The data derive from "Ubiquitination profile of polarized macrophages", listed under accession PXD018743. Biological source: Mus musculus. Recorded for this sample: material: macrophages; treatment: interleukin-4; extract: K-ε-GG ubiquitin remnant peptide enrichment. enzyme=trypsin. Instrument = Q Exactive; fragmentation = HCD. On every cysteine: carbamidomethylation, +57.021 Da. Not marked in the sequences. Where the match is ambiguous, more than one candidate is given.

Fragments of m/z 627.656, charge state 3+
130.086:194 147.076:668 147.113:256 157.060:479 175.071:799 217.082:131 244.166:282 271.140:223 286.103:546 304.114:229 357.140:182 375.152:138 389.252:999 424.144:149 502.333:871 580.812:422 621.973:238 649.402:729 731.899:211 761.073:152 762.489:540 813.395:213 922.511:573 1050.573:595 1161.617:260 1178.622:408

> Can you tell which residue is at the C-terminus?
Lysine, written K.

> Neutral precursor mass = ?
The m/z less the proton mass (1.00728), all multiplied by 3, is 1879.946 Da.

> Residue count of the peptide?
16 amino acid residues.

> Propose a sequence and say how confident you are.
SSEAASGIQQCLFLK[GG]K, probability 0.99

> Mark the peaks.
147.11: y1 | 389.25: y2 | 502.33: y3 | 649.40: y4 | 762.49: y5 | 922.51: y6 | 1050.57: y7 | 1178.62: y8 | 175.07: b2 | 304.11: b3 | 375.15: b4 | 130.09: y1-NH3 | 1161.62: y8-NH3 | 157.06: b2-H2O | 286.10: b3-H2O | 357.14: b4-H2O | 147.08: a2 | 621.97: precursor-NH3³⁺ | 217.08: internal SE